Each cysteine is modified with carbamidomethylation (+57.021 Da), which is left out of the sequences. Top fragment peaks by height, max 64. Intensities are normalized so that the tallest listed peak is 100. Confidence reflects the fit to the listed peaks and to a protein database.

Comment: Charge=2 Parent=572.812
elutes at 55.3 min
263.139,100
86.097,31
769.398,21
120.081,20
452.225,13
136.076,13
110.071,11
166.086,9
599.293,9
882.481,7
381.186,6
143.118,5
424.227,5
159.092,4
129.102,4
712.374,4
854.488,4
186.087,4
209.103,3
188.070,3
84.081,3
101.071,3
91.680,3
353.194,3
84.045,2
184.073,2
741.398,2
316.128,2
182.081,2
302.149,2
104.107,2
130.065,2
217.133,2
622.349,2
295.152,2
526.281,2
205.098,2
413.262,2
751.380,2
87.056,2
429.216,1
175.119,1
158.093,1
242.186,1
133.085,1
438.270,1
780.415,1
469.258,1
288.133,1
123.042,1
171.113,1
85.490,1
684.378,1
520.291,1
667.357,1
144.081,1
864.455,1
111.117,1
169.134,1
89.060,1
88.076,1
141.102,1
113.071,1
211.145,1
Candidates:
1. SGVHAFLGIPF, 0.99
Formula: C56H81N13O13; Calculated monoisotopic mass: 1143.6077 Da; Share of listed intensity explained: 75%; Measured neutral mass: 1143.609 Da; Peptide ends: one end was not made by the enzyme; Order not shown by the fragments: S1-H4
Fragment ions: {"263.14": "y2", "86.10": "L/I immonium", "769.40": "b8", "120.08": "F immonium", "452.23": "b5", "110.07": "H immonium", "166.09": "y1", "599.29": "b6", "882.48": "b9", "381.19": "b4", "143.12": "internal LG-CO", "424.23": "a5", "712.37": "b7", "854.49": "a9", "209.10": "internal HA", "353.19": "a4", "741.40": "a8", "751.38": "b8-H2O", "469.26": "internal HAFL", "171.11": "internal LG", "684.38": "a7", "211.15": "internal IP"}

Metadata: Sample details: material: liver. Protein cleavage by trypsin. Fragmentation: HCD.